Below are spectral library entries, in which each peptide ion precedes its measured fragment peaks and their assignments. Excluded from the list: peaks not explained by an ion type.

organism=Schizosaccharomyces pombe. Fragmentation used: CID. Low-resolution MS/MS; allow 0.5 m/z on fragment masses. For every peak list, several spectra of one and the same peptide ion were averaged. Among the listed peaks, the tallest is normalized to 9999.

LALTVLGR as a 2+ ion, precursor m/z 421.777
[175.1] 270 y1
[185.0] 1534 b2
[232.1] 1012 y2
[298.3] 662 b3
[320.9] 1154 y6-H2O++
[329.9] 1600 y6++
[345.3] 3838 y3
[381.3] 632 b4-H2O
[399.2] 1821 b4
[412.9] 9999 prec-H2O++
[444.4] 2683 y4
[445.5] 527 y4 isotope
[480.3] 1172 b5-H2O
[481.3] 288 b5-H2O isotope
[498.3] 1068 b5
[545.5] 4484 y5
[593.3] 341 b6-H2O
[611.3] 829 b6
[658.4] 7338 y6
[659.4] 1376 y6 isotope
[729.4] 401 y7
Match confidence: 0.99

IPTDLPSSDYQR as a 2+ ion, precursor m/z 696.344
[312.2] 349 b3
[399.3] 499 a4
[409.3] 315 b4-H2O
[427.2] 2060 b4
[428.4] 279 b4 isotope
[466.3] 1231 y3
[467.4] 188 y3 isotope
[483.4] 346 y8++
[512.4] 946 a5
[540.3] 1096 b5
[541.4] 223 b5 isotope
[581.4] 284 y4
[639.8] 2827 y11++
[687.1] 2016 prec-H2O++
[755.5] 512 y6
[834.4] 199 y7-H2O
[852.4] 9999 y7
[853.5] 3540 y7 isotope
[926.5] 637 b9
[927.5] 226 b9 isotope
[965.5] 1601 y8
[966.6] 442 y8 isotope
[1080.5] 694 y9
[1081.5] 352 y9 isotope
[1181.6] 876 y10
[1182.5] 397 y10 isotope
Match confidence: 0.99

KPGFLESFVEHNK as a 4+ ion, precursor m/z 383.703
[226.2] 3264 b2
[272.3] 1869 b5++
[336.9] 4691 b6++
[368.3] 1859 y9+++
[436.3] 3945 y11+++
[486.5] 6041 y8-H2O++
[495.5] 9999 y8++
[551.9] 2064 y9++
Match confidence: 0.90

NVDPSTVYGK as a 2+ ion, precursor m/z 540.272
[186.1] 1234 a2 or y2-H2O
[197.1] 269 b2-NH3
[214.1] 1507 b2
[312.1] 183 b3-NH3
[329.2] 576 b3
[424.9] 1269 y8-H2O++
[496.2] 496 b5-NH3
[531.0] 3496 prec-H2O++
[713.4] 221 b7
[751.3] 3396 y7
[866.4] 9999 y8
[867.5] 1265 y8 isotope
[876.4] 183 b8
Match confidence: 0.99

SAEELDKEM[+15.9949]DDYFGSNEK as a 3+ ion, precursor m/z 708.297
[477.2] 1185 y4
[525.2] 1144 b9++
[530.3] 1010 b5
[534.2] 7924 y5
[640.5] 3593 b11++
[676.2] 6108 y11++
[681.4] 9999 y6
[682.4] 2766 y6 isotope
[722.0] 2541 b12++
[740.2] 1074 y12++
[795.6] 4367 b13++
[797.5] 6103 y13++
[844.4] 2883 y7
[845.4] 1437 y7 isotope
[854.1] 5131 y14++
[918.5] 4172 y15++
[959.5] 1060 y8
[983.1] 6254 y16++
[1074.3] 1093 y9
Match confidence: 0.99

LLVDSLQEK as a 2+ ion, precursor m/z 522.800
[199.2] 1485 a2
[227.2] 1888 b2
[326.2] 588 b3
[404.3] 242 y3
[409.9] 453 y7++
[441.2] 387 b4
[604.2] 1046 y5
[719.4] 3513 y6
[720.4] 840 y6 isotope
[800.5] 298 y7-H2O
[818.4] 9999 y7
[819.5] 2580 y7 isotope
[931.4] 390 y8
Match confidence: 0.99